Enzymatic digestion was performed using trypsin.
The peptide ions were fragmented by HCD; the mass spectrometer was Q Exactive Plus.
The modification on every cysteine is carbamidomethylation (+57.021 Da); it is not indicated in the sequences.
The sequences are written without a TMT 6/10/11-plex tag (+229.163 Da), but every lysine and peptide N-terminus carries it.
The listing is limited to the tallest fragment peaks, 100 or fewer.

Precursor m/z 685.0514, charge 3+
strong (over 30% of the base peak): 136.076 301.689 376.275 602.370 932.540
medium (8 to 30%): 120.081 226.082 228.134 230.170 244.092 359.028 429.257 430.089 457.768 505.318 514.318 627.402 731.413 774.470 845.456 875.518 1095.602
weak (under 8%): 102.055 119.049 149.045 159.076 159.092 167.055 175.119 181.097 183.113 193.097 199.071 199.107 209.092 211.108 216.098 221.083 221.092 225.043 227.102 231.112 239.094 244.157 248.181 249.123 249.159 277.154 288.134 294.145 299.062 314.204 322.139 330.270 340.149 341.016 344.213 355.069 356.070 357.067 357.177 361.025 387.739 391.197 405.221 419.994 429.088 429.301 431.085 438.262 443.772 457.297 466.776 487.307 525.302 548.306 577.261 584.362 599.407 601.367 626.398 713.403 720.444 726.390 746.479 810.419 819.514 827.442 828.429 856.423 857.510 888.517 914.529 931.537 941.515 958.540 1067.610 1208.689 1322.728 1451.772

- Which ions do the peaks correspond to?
  376.275 -> y(1), 505.318 -> y(2), 602.370 -> y(3), 301.689 -> y(3)++, 731.413 -> y(4), 845.456 -> y(5), 958.540 -> y(6), 344.213 -> b(1), 457.297 -> b(2), 514.318 -> b(3), 627.402 -> b(4), 774.470 -> b(5), 875.518 -> b(6), 932.540 -> b(7), 1095.602 -> b(8), 1208.689 -> b(9), 1322.728 -> b(10), 1451.772 -> b(11), 487.307 -> y(2)-H2O, 244.157 -> y(2)-H2O++, 584.362 -> y(3)-H2O, 713.403 -> y(4)-H2O, 827.442 -> y(5)-H2O, 828.429 -> y(5)-NH3, 941.515 -> y(6)-NH3, 857.510 -> b(6)-H2O, 914.529 -> b(7)-H2O, 429.301 -> a(2), 599.407 -> a(4), 746.479 -> a(5), 1067.610 -> a(8), 159.076 -> internal TG, 193.097 -> internal GY-CO, 199.107 -> internal EP-CO, 209.092 -> internal EP-H2O, 216.098 -> internal NE-CO, 221.092 -> internal GY, 226.082 -> internal NE-H2O, 227.102 -> internal EP, 228.134 -> internal LN, 231.112 -> internal FT-H2O, 244.092 -> internal NE, 249.123 -> internal FT, 249.159 -> internal YL-CO, 277.154 -> internal YL, 322.139 -> internal TGY, 357.177 -> internal LNE, 391.197 -> internal YLN, 102.055 -> E immonium, 120.081 -> F immonium, 136.076 -> Y immonium, 230.170 -> intact tag

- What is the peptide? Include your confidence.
  NLGLFTGYLNEPEK
Confidence: confident

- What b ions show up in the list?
  b1, b2, b3, b4, b5, b6, b7, b8, b9, b10 and b11.